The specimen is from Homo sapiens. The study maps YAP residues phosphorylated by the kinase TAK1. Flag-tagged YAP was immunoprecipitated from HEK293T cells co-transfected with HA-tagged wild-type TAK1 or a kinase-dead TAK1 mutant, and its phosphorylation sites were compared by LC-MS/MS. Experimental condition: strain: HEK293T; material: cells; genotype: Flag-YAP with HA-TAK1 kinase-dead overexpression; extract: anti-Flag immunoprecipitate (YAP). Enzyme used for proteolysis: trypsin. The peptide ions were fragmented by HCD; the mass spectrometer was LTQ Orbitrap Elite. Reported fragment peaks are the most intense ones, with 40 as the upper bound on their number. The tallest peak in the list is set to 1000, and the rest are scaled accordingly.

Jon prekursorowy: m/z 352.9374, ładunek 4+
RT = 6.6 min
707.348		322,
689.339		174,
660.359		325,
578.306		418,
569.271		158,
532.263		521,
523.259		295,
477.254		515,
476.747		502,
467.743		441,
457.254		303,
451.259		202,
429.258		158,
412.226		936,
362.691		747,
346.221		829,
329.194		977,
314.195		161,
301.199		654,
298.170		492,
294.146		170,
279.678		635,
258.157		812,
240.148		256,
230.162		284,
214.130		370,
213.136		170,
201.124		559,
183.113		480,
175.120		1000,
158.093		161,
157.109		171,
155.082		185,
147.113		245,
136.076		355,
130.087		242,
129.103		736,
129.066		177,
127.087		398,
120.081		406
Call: RTAQEVETYRR
Confidence in the match: almost certain, 99%
Modifications: none | Molecular formula: C58H97N21O20 | Monoisotopic mass: 1407.7219 Da | Intensity explained: 61% | Bonds covered: 7 of 10 | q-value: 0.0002 | Protein match: Probable ATP-dependent RNA helicase DDX5 (DDX5, P17844) | Species: Homo sapiens | Measured neutral mass: 1407.720 Da | Order not fixed by the main ion series: R1-T2, T8-R10
Fragment annotation: 136.076 = imm. Y | 157.109 = y_1-H2O | 158.093 = y_1-NH3 | 175.120 = y_1 | 230.162 = a_2 | 240.148 = b_2-H2O | 258.157 = b_2 | 298.170 = y_4++ | 301.199 = a_3 | 314.195 = y_2-NH3 | 329.194 = b_3 | 362.691 = y_5++ | 412.226 = y_6++ | 429.258 = a_4 | 457.254 = b_4 | 467.743 = y_7-H2O++ | 476.747 = y_7++ | 477.254 = y_3-NH3 | 532.263 = y_8-NH3++ | 569.271 = b_5-NH3 | 578.306 = y_4-NH3 | 707.348 = y_5-NH3